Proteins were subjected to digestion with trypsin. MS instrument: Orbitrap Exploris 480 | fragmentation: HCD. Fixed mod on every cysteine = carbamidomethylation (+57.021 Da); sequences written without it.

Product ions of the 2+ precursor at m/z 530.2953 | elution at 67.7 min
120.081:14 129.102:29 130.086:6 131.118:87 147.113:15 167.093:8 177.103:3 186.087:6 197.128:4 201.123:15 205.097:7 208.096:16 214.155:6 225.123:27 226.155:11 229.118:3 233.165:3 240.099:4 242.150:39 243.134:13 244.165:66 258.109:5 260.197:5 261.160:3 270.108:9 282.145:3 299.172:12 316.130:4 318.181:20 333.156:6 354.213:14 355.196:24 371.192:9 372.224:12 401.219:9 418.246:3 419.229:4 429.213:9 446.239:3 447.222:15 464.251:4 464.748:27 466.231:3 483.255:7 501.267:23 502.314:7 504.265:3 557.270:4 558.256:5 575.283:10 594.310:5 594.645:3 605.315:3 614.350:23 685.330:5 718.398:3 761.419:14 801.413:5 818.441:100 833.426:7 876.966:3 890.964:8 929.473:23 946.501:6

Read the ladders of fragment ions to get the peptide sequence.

The precursor has m/z 530.2953 and charge 2+, which gives a neutral mass of 1058.576 Da.

y series, C-terminal residue first, counted from water plus a proton (19.018):
y1 147.113: +128.095 = K
y2 244.165: +97.052 = P
y3 372.224: +128.059 = Q
y4 501.267: +129.043 = E
y5 614.350: +113.083 = L/I
y6 761.419: +147.069 = F
y7 818.441: +57.022 = G
y8 946.501: +128.060 = Q
Between the last y ion and the whole peptide (MH+): 113.08 = L/I

From a start of one proton (1.007), the b ions read from the N-terminal end:
b2 242.150: +241.143 = a gap, perhaps L/I + Q
b3 299.172: +57.022 = G
b4 446.239: +147.067 = F

LQGFLEQPK, calculated mass 1058.576 Da, is the peptide that was matched. The steps do not tell L from I, so the letters chosen there are not shown by the ladders.

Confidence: confident
Annotated peaks: {"147.113": "y1 +K", "244.165": "y2 +P", "372.224": "y3 +Q", "501.267": "y4 +E", "614.350": "y5 +L", "761.419": "y6 +F", "818.441": "y7 +G", "946.501": "y8 +Q", "242.150": "b2 +LQ", "299.172": "b3 +G", "446.239": "b4 +F", "129.102": "y1-H2O", "130.086": "y1-NH3", "226.155": "y2-H2O", "354.213": "y3-H2O", "355.196": "y3-NH3", "483.255": "y4-H2O", "801.413": "y7-NH3", "929.473": "y8-NH3", "464.748": "y8-H2O++", "225.123": "b2-NH3", "282.145": "b3-NH3", "429.213": "b4-NH3", "214.155": "a2", "418.246": "a4", "177.103": "int. GF-CO", "186.087": "int. QG", "205.097": "int. GF", "233.165": "int. FL-CO", "240.099": "int. EQ-H2O", "243.134": "int. LE", "258.109": "int. EQ", "261.160": "int. FL", "318.181": "int. GFL", "333.156": "int. QGF", "371.192": "int. LEQ", "447.222": "int. GFLE", "120.081": "immonium F"}